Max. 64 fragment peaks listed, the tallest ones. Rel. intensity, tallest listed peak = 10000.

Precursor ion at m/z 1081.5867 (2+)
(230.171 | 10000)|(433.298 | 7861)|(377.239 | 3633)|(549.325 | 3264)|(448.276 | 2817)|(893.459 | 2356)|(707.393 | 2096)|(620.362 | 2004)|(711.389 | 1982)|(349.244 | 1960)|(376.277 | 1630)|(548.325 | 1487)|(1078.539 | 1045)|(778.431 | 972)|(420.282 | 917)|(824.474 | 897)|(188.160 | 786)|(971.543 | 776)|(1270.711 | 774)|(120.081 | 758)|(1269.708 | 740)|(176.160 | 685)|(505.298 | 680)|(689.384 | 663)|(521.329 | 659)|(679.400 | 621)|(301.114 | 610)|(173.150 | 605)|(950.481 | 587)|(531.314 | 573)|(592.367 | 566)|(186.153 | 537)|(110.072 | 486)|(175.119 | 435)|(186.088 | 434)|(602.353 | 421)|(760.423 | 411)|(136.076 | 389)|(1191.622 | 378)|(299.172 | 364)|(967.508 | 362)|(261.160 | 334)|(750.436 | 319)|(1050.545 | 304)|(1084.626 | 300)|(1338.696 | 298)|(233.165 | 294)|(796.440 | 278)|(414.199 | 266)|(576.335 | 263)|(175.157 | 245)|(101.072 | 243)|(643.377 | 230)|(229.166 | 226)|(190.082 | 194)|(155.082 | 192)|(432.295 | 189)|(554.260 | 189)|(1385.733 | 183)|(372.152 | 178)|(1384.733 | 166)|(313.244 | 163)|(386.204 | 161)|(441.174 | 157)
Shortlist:
1. (+229.16)-FATASADGQIFIYDGK(+229.16) [99%]
Mods: a TMT 6/10/11-plex tag on the N-terminus and a TMT 6/10/11-plex tag on K16
Formula: C94[13C]8H154N20[15N]2O29
Theoretical neutral mass: 2161.1461 Da
Precursor error: +5.9 ppm
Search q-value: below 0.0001
Taxon: Mus musculus
Fragment assignments: 101.072 = Q immonium, 120.081 = F immonium, 136.076 = Y immonium, 186.088 = internal-GQ, 230.171 = tag ion, 233.165 = internal-IF-CO, 261.160 = internal-IF, 299.172 = internal-GQI, 301.114 = internal-DGQ, 349.244 = a1, 372.152 = internal-ADGQ, 376.277 = y1, 377.239 = b1, 414.199 = internal-DGQI, 420.282 = a2, 433.298 = y2, 448.276 = b2, 521.329 = a3, 531.314 = b3-H2O, 548.325 = y3, 549.325 = b3, 592.367 = a4, 602.353 = b4-H2O, 620.362 = b4, 679.400 = a5, 689.384 = b5-H2O, 707.393 = b5, 711.389 = y4, 750.436 = a6, 760.423 = b6-H2O, 778.431 = b6, 824.474 = y5, 893.459 = b7, 950.481 = b8, 971.543 = y6, 1050.545 = a9, 1078.539 = b9, 1084.626 = y7, 1191.622 = b10, 1269.708 = y9, 1270.711 = y9 M+1, 1338.696 = b11, 1384.733 = y10, 1385.733 = y10 M+1

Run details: Origin (species): Mus musculus. The sample: material: skeletal muscle. The digest was prepared with trypsin. Acquired on Q Exactive HF.